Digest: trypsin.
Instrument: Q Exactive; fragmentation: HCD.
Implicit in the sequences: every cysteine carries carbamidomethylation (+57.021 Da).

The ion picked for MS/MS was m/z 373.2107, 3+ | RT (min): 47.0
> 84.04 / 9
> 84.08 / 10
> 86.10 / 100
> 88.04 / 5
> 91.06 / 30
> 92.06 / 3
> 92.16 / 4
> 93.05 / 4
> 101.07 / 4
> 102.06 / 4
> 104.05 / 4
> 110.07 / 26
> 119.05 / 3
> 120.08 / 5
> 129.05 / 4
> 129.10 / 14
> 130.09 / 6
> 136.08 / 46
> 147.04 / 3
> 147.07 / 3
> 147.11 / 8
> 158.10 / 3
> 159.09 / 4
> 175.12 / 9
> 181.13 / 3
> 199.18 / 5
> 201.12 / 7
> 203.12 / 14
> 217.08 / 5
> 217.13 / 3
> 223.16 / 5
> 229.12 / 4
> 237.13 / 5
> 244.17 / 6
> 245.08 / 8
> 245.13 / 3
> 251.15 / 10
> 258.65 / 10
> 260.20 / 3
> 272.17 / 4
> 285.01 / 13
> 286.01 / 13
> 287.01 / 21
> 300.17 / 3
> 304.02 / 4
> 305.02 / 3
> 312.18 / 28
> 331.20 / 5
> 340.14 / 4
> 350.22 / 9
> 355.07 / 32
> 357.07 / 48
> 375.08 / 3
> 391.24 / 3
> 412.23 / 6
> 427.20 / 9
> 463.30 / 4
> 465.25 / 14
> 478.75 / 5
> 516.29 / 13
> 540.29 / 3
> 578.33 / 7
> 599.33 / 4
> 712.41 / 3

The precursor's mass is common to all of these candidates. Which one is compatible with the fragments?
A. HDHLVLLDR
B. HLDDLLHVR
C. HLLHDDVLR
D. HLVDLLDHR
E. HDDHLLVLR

D, i.e. HLVDLLDHR.

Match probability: 0.99
Peak labels:
m/z 175.12: y1
m/z 312.18: y2
m/z 427.20: y3
m/z 540.29: y4
m/z 251.15: b2
m/z 350.22: b3
m/z 465.25: b4
m/z 578.33: b5
m/z 223.16: a2
m/z 86.10: immonium L/I
m/z 88.04: immonium D
m/z 110.07: immonium H